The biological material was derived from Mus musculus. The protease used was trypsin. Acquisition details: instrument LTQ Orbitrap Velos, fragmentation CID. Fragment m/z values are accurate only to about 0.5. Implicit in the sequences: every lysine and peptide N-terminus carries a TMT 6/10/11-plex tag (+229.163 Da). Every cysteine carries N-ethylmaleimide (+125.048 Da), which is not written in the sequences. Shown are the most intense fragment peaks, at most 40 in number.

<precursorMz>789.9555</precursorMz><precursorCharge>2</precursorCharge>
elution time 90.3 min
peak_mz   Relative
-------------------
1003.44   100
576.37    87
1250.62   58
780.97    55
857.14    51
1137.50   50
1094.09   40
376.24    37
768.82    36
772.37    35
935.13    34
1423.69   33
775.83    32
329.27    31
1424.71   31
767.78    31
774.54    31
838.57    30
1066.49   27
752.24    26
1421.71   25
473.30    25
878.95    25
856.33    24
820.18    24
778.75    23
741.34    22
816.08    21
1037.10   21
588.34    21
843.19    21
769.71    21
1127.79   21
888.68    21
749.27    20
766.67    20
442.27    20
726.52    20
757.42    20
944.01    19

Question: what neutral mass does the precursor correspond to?
In daltons, 1577.896, from (m/z − 1.00728) × 2.

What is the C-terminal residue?
K (lysine).

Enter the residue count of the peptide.
Its length is 9 residues.

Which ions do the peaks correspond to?
1003.44 (b(6)) | 576.37 (y(3)) | 1250.62 (y(8)) | 780.97 (prec-H2O++) | 1137.50 (y(7)) | 376.24 (y(1)) | 329.27 (b(1)) | 838.57 (y(5)) | 1066.49 (y(6)) | 741.34 (b(4)) | 442.27 (b(2))

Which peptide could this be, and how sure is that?
#1 VIACFDSLK: confident

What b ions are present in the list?
b1, b2, b4 and b6.

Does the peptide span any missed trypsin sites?
It has none.

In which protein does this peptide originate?
Muscleblind-like protein 1 (Mbnl1, Q9JKP5), residues 50 to 58 (other genes whose proteins hold it: 1).